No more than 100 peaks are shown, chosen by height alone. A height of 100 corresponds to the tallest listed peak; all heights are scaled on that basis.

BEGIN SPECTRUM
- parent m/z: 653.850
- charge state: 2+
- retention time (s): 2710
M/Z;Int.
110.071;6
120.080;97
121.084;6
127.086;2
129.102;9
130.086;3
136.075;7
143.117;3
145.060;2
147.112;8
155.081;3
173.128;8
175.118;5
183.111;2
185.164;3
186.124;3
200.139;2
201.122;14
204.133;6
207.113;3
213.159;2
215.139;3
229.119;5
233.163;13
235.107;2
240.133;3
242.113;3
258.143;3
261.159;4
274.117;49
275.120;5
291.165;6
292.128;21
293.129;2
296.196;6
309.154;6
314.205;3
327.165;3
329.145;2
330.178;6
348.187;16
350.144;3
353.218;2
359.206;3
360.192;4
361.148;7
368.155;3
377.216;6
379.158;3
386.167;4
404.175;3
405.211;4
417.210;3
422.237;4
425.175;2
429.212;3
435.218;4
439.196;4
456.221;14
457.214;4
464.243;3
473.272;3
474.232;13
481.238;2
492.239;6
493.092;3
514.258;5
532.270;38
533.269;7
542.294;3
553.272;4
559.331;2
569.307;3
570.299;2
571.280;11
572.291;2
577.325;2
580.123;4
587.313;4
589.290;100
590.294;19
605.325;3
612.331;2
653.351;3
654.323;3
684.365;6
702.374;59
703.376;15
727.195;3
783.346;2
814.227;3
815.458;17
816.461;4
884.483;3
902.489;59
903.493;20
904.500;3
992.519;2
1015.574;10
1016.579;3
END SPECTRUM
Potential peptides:
1) GSFISILGPSGSGK, probability 99%
Backbone bonds with an ion: 12 of 13
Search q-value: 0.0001
Fragment ions:
589.290: y7
120.080: imm(F)
902.489: y10
702.374: y8
274.117: b3-H2O
532.270: y6
292.128: b3
903.493: y10 M+1
590.294: y7 M+1
815.458: y9
348.187: y4
703.376: y8 M+1
201.122: internal IS
474.232: b5-H2O
233.163: internal FI-CO
571.280: y7-H2O
1015.574: y11
129.102: y1-H2O
147.112: y1
173.128: internal IS-CO
533.269: y6 M+1
377.216: a4
291.165: y3
204.133: y2
492.239: b5
121.084: imm(F) M+1
684.365: y8-H2O
296.196: internal ISI-H2O
330.178: y4-H2O
275.120: b3-H2O M+1
514.258: y6-H2O
816.461: y9 M+1
405.211: b4
435.218: y5
587.313: b6-H2O
386.167: internal PSGSG
261.159: internal FI
1016.579: y11 M+1
884.483: y10-H2O
130.086: y1-NH3
242.113: internal GPS
417.210: y5-H2O
904.500: y10 M+2
155.081: internal GP
207.113: internal SF-CO
186.124: y2-H2O
314.205: internal ISI
605.325: b6
329.145: internal PSGS
235.107: internal SF
145.060: b2
183.111: internal IS-H2O
127.086: internal GP-CO
293.129: b3 M+1

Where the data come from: Proteins were digested with trypsin. The fragmentation method was HCD, and the measurements were made on Orbitrap Exploris 480.